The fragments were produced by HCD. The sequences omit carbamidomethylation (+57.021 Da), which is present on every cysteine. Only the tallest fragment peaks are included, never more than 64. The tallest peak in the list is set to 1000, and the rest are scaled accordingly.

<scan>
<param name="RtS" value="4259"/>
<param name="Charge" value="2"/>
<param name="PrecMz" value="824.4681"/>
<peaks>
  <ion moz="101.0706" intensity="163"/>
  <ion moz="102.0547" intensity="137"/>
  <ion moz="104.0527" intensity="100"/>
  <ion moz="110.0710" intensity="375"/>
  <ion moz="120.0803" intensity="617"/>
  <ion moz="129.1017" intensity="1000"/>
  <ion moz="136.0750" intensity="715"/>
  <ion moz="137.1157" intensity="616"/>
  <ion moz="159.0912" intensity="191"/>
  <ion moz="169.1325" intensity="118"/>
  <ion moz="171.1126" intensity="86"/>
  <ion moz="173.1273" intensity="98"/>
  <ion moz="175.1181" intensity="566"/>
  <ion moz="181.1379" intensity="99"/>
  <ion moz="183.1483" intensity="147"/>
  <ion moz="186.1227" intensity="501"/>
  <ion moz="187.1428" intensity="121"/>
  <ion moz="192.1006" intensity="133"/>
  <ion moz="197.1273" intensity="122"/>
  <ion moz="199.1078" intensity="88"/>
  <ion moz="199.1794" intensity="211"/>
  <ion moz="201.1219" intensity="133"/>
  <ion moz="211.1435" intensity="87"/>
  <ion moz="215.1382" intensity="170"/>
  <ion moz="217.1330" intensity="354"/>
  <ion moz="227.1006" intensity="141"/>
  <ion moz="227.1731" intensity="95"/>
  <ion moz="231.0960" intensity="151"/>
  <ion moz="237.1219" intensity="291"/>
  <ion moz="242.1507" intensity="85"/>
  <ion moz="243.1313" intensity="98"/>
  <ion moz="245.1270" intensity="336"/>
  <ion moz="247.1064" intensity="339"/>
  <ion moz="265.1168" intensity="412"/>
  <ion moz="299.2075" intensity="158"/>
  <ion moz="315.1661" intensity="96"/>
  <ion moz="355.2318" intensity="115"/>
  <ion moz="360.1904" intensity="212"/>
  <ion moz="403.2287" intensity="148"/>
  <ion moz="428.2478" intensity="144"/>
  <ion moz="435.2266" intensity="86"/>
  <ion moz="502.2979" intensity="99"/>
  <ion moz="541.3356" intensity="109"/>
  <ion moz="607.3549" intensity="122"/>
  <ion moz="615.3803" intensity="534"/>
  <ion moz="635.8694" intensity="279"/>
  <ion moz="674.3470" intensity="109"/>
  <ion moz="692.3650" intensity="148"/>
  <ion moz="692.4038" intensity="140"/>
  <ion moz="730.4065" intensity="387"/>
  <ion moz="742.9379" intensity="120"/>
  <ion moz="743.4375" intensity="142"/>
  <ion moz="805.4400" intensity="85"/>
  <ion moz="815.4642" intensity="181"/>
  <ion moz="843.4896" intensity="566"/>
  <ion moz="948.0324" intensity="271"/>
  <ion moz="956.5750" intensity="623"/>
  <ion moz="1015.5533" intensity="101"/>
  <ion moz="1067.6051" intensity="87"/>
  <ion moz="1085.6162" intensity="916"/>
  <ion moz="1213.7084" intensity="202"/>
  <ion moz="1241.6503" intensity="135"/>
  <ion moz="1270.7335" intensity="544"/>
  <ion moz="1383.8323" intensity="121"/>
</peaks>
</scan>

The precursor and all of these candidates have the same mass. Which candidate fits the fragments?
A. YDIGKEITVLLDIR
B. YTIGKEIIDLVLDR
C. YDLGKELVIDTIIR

The answer is B, YTIGKEIIDLVLDR.

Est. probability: 99%
What each peak is:
  102.0547 E immonium
  136.0750 Y immonium
  171.1126 internal IG
  175.1181 y1
  186.1227 internal GK
  187.1428 internal TI-CO
  197.1273 internal TI-H2O
  199.1794 internal II-CO
  215.1382 internal TI
  227.1731 internal II
  237.1219 a2
  243.1313 internal EI
  247.1064 b2-H2O
  265.1168 b2
  299.2075 internal IGK
  315.1661 internal GKE
  360.1904 b3-H2O
  403.2287 y3
  428.2478 internal IGKE
  435.2266 b4
  502.2979 y4
  607.3549 y10++
  615.3803 y5
  635.8694 y11++
  674.3470 b6-H2O
  692.3650 b6
  692.4038 y12++
  730.4065 y6
  742.9379 y13++
  743.4375 y13++ 13C
  805.4400 b7
  815.4642 parent-H2O++
  843.4896 y7
  956.5750 y8
  1015.5533 b9-H2O
  1067.6051 y9-H2O
  1085.6162 y9
  1213.7084 y10
  1270.7335 y11
  1383.8323 y12